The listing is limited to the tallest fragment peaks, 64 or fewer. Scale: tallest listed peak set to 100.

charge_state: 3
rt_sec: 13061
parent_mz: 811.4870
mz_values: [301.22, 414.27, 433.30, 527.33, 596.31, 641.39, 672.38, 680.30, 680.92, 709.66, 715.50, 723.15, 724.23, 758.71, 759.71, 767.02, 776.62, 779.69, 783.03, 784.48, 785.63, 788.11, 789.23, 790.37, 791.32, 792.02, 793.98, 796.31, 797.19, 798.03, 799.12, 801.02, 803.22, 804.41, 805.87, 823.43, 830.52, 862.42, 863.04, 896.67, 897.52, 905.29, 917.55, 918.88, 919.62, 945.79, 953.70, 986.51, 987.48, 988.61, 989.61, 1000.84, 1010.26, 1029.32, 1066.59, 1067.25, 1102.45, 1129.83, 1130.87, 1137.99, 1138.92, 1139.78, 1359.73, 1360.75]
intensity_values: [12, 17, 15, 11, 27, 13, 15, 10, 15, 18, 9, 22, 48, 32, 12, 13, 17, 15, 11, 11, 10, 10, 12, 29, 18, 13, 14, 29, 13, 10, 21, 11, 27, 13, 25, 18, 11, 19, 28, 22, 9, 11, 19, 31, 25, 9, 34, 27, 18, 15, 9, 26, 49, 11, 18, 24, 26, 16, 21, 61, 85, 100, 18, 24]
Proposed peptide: [TMT6plex]-AILNYIATK[TMT6plex]YNLYGK[TMT6plex] (0.99)
Elemental formula: C107[13C]12H189N22[15N]3O28
Explained intensity: 36%
Bond coverage: 13 of 14
Measured neutral mass: 2431.439 Da
Residues the ladder does not order: Y5-I6
Peak identities:
  301.22 b1+
  414.27 b2+
  433.30 y2+
  527.33 b3+
  596.31 y3+
  641.39 b4+
  672.38 y7++
  723.15 y8++
  724.23 b9++
  758.71 y9++
  823.43 y5+
  862.42 b11++
  896.67 y11++
  917.55 b6+
  918.88 b12++
  953.70 y12++
  986.51 y6+
  987.48 y6+ 13C
  1000.84 b13++
  1010.26 y13++
  1029.32 b14++
  1066.59 y14++

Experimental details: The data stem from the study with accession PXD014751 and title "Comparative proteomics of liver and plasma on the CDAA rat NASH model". The sample under study is from Rattus norvegicus. Rats were fed a choline-deficient L-amino acid-defined (CDAA) diet with cholesterol to induce NASH or a choline-supplemented (CSAA) control diet, and liver and plasma were profiled by TMT proteomics at 12 weeks to find fibrosis-predictive plasma biomarkers. Healthy and diseased animals were distributed equally across TMT plexes, and the results were integrated with liver RNA-Seq and histology. The peptides come from proteins digested with trypsin. Acquired on Orbitrap Fusion Lumos with CID. Fragments were measured at unit resolution, so match them within 0.5 m/z.